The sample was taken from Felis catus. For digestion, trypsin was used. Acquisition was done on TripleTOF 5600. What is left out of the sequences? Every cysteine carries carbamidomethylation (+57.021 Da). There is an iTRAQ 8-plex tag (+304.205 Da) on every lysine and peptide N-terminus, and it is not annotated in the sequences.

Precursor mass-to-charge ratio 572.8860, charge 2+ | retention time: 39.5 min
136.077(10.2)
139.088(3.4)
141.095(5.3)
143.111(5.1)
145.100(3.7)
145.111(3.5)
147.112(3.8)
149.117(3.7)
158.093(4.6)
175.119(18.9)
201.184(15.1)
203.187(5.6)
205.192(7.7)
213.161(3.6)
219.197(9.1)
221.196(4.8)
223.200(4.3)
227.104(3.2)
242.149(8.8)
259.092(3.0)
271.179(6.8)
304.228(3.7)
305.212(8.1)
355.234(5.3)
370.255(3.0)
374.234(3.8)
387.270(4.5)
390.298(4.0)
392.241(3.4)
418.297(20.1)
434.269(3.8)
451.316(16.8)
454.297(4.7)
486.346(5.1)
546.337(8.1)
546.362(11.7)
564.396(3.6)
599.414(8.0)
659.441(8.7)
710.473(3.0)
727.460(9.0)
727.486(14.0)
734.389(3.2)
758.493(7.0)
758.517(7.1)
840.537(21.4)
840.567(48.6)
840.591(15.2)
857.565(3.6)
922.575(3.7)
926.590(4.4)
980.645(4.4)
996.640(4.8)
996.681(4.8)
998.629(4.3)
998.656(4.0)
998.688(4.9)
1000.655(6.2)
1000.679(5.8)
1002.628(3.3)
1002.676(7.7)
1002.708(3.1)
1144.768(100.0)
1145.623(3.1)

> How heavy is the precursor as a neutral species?
It is 1143.757 Da, since (m/z − 1.00728) × 2 gives that value.

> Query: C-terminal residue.
It is arginine (R).

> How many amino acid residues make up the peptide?
It contains 7 residues.

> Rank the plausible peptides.
LQLVVLR [very high]

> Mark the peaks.
1144.77 precursor+
840.54 b5-NH3+
418.30 b1+
175.12 y1+
727.49 y6+
546.36 b2+
659.44 b3+
305.21 whole tag
599.41 y5+
758.52 b4+
271.18 y2-NH3+
486.35 y4+
158.09 y1-NH3+
387.27 y3+
390.30 a1+
857.57 b5+

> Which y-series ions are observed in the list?
y1, y3, y4, y5 and y6.

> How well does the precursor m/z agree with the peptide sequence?
That is an error of -6.3 ppm, since the calculated m/z is 572.8896.